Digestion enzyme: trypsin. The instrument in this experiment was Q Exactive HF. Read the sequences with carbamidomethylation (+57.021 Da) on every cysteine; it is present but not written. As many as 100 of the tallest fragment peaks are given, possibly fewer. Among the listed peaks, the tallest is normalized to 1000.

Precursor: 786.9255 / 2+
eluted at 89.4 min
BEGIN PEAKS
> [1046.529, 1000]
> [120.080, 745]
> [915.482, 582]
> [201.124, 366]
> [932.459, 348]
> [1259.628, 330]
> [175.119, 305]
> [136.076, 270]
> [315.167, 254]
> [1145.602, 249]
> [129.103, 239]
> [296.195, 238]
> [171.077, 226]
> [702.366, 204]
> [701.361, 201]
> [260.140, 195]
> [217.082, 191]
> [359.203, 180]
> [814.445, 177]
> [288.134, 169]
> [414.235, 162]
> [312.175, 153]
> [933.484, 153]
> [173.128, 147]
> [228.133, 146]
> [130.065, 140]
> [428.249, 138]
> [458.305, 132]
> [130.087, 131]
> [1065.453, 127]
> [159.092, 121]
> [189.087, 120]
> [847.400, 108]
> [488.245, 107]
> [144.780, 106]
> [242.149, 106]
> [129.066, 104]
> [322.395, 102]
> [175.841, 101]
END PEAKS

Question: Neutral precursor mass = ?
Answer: Computed: 1571.836 Da. Method: (m/z − 1.00728) × 2.

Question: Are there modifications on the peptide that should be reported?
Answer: Negative.

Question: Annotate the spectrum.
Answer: 175.119 = y1 +R | 359.203 = y3 +SP | 488.245 = y4 +E | 701.361 = y6 +NV | 814.445 = y7 +L | 915.482 = y8 +T | 1046.529 = y9 +M | 1145.602 = y10 +V | 1259.628 = y11 +N | 201.124 = b2 +IS | 428.249 = b4 +LN | 296.195 = b3-18 | 173.128 = a2 | 189.087 = int. ES-28 | 217.082 = int. ES | 228.133 = int. LN | 315.167 = int. SLN | 414.235 = int. SLNV

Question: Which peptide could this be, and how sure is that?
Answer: ISLNVMTLNVESPR
Conf.: firm